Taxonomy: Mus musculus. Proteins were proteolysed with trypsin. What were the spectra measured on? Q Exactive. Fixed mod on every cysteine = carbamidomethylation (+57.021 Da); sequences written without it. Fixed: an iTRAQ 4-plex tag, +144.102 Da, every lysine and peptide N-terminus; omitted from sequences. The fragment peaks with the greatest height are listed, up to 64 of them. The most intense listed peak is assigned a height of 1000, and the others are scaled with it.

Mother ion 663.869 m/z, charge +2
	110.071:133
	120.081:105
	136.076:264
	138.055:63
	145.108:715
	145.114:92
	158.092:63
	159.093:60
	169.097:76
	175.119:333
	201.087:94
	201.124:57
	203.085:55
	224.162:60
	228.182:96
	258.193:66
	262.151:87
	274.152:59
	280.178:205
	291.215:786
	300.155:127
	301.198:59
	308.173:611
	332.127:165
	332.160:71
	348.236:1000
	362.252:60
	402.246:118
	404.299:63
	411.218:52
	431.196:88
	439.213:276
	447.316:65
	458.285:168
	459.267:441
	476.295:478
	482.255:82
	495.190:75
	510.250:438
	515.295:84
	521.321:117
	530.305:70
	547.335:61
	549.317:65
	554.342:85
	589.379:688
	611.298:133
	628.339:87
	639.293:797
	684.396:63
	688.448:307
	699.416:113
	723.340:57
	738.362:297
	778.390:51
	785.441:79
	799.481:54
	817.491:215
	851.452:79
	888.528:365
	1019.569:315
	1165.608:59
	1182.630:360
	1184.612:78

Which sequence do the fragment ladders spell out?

The precursor at m/z 663.869, charge 2+, has a neutral mass of 1325.723 Da.

y ladder (C-terminus first), start = water + proton (19.018):
y1 291.215: +272.197 = K(+144.10)
y2 348.236: +57.021 = G
y3 476.295: +128.059 = Q
y4 589.379: +113.084 = L/I
y5 688.448: +99.069 = V
y6 817.491: +129.043 = E
y7 888.528: +71.037 = A
y8 1019.569: +131.041 = M
From the end of the y ladder to the whole peptide (MH+): 307.16 = Y with the terminal +144.10

The b series is read from the N-terminus and starts from a proton (1.007):
b1 308.173: +307.166 = Y with the terminal +144.10
b2 439.213: +131.040 = M
b3 510.250: +71.037 = A
b4 639.293: +129.043 = E
b5 738.362: +99.069 = V
b6 851.452: +113.090 = L/I
The last b ion falls 457.27 short of MH+ minus water, which corresponds to residues left unassigned

Sequence matched: YMAEVLQGK (theoretical mass 1325.726 Da). These steps cannot tell L from I.

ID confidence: 99%
Fragment annotation:
Imm-Y	136.076
cleaved tag	145.108
int(AE)	201.087
int(MA)	203.085
a(1)	280.178
y(1)	291.215
int(AEV)	300.155
b(1)	308.173
int(MAE)	332.127
y(2)	348.236
a(2)	411.218
int(MAEV)	431.196
b(2)	439.213
y(3)-H2O	458.285
y(3)-NH3	459.267
y(3)	476.295
a(3)	482.255
b(3)	510.250
y(4)	589.379
a(4)	611.298
b(4)	639.293
y(5)	688.448
b(5)	738.362
y(6)-H2O	799.481
y(6)	817.491
b(6)	851.452
y(7)	888.528
y(8)	1019.569